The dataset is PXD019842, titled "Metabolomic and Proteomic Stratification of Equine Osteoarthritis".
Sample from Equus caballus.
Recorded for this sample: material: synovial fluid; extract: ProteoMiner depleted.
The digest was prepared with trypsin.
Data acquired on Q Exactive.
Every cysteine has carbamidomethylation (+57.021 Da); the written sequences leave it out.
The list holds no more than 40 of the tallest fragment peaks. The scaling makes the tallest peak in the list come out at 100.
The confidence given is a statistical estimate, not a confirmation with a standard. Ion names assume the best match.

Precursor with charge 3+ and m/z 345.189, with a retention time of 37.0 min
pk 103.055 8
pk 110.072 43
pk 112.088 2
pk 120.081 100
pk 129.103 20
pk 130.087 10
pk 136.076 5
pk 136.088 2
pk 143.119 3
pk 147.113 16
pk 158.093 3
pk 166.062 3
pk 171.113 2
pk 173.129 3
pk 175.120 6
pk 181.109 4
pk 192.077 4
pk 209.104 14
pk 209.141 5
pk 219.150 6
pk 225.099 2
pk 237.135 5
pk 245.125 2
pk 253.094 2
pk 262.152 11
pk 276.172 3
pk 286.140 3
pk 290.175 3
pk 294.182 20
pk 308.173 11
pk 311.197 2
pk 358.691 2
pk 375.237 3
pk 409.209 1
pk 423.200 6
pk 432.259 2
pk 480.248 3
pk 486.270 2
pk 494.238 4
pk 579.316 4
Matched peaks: 147.113 is y1 +K, 294.182 is y2 +F, 409.209 is y3 +D, 480.248 is y4 +A, 579.316 is y5 +V, 358.691 is y6++ +H, 129.103 is y1-H2O, 130.087 is y1-NH3, 276.172 is y2-H2O, 219.150 is a2, 143.119 is int. VA-CO, 171.113 is int. VA, 181.109 is int. AH-CO, 209.104 is int. AH, 209.141 is int. HV-CO, 237.135 is int. HV, 286.140 is int. VAD, 308.173 is int. VAH, 423.200 is int. HVAD, 110.072 is immonium H, 120.081 is immonium F
Hits:
#1 FVAHVADFK: 0.99
Molecular formula: C50H72N12O12
Explained intensity: 81%
From protein: Galectin-3-binding protein (LGALS3BP, A0A3Q2I8H8)
Position in protein: 512-520
Measured neutral mass: 1032.545 Da
Order taken from the database: F1-A3